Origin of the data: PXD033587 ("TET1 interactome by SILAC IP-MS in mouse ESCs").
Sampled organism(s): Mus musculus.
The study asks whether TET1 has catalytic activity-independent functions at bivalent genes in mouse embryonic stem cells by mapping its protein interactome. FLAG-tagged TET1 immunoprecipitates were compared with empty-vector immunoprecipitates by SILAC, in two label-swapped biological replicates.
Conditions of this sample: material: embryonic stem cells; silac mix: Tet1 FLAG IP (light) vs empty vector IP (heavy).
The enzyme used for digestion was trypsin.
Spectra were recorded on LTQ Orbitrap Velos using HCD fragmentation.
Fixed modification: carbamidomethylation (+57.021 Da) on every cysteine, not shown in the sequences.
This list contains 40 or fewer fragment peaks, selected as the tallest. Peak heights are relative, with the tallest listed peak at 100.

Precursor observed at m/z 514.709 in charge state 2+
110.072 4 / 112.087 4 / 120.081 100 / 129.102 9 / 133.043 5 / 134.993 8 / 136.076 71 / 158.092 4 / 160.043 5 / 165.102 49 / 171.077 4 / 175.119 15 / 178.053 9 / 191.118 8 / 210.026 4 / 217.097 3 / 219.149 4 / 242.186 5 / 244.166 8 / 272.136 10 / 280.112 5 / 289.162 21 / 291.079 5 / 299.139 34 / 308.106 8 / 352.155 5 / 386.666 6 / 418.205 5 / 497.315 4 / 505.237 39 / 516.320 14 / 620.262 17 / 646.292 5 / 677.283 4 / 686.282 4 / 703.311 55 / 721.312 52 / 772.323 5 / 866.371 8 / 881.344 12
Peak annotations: 112.087 imm R-NH3, 120.081 imm F, 133.043 imm C(cam), 158.092 y1-NH3, 175.119 y1, 272.136 y2-NH3, 280.112 a2, 289.162 y2, 308.106 b2, 352.155 y6-H2O 2+, 418.205 y3, 505.237 y4, 620.262 y5, 721.312 y6, 881.344 y7
First choice: FCTDSENR
Confidence in the match: 99%
Alternative assignments: nothing close
Molecular formula: C40H61N13O17S
Calculated mass: 1027.4029 Da
Matched intensity: 47%
Cleavages seen: 7 of 7
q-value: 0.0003
Protein: Serine/threonine-protein kinase 38-like (Stk38l, Q7TSE6)
Observed mass: 1027.403 Da
Order not fixed by the main ion series: none